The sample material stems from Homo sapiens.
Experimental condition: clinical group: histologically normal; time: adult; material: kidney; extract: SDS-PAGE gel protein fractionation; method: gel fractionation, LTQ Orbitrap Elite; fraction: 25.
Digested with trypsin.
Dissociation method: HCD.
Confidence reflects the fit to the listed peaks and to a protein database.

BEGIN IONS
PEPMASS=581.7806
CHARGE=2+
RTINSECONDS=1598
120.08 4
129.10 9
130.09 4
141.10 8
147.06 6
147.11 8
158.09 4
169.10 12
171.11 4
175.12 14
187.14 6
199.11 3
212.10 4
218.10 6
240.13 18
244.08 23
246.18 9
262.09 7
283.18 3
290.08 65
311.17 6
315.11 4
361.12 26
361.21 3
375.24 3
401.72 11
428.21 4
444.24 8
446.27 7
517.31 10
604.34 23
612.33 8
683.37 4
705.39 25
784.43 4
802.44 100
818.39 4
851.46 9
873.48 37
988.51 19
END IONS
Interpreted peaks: 175.12: y(1)+, 375.24: y(3)+, 446.27: y(4)+, 517.31: y(5)+, 604.34: y(6)+, 705.39: y(7)+, 802.44: y(8)+, 401.72: y(8)++, 873.48: y(9)+, 988.51: y(10)+, 290.08: b(2)+, 361.12: b(3)+, 158.09: y(1)-NH3+, 784.43: y(8)-H2O+, 147.06: a(1)+, 262.09: a(2)+, 141.10: int AP-CO, 169.10: int AP, 171.11: int AV, 199.11: int PT, 428.21: int PTSAA
Assignment: (+43.01)-MDAPTSAAVTR
Chance of being right: 0.99
PTMs: carbamylation on the N-terminus | Theoretical neutral mass: 1161.5448 Da | Intensity explained: 74% | Order not shown by the fragments: V9-T10